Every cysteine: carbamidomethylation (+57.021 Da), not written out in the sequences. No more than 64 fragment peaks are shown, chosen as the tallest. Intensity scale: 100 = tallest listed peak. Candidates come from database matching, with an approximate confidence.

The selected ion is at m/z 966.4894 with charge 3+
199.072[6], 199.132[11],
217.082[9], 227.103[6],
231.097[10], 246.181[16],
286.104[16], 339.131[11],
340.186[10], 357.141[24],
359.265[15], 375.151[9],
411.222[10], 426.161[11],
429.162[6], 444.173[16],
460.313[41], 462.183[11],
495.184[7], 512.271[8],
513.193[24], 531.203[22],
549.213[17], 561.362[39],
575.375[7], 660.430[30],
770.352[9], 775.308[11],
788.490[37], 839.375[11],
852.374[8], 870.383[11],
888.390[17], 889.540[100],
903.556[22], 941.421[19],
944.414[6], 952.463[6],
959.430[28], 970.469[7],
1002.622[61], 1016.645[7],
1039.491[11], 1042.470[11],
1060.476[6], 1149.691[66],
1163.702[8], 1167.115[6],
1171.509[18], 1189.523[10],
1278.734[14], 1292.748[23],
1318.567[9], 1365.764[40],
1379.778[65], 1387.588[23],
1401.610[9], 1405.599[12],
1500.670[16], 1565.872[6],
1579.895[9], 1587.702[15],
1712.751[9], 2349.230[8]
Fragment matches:
246.18,y2
359.27,y3
460.31,y4
561.36,y5
660.43,y6
788.49,y7
889.54,y8
1002.62,y9
1149.69,y10
1292.75,y11
1379.78,y12
1579.90,y14
2349.23,y21
217.08,b2
375.15,b4
462.18,b5
549.21,b6
775.31,b8
888.39,b9
959.43,b10
1060.48,b11
1189.52,b12
1318.57,b13
1405.60,b14
199.07,b2-H2O
286.10,b3-H2O
357.14,b4-H2O
444.17,b5-H2O
531.20,b6-H2O
870.38,b9-H2O
941.42,b10-H2O
1042.47,b11-H2O
1171.51,b12-H2O
1387.59,b14-H2O
1500.67,b15-H2O
1587.70,b16-H2O
227.10,internal PE
231.10,internal TE
340.19,internal PEL
411.22,internal PELA
512.27,internal PELAT
Suggested sequence: ESSASSPELATEESISE(+14.02)FLTQVTTLVK, probability 0.90
Theoretical neutral mass: 2896.4441 Da; Precursor error: +0.8 ppm; Explained intensity: 78%; Bond coverage: 22 of 26; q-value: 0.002; Observed mass: 2896.446 Da; Residues the ladder does not order: E1-S2, S3-A4, P7-E8, V26-K27

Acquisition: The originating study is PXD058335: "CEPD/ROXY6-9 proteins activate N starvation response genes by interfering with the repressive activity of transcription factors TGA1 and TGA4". The sample material stems from Arabidopsis thaliana. Enzyme: trypsin. Which instrument? Q Exactive HF. Note that fragments of known charge are reported as if singly charged.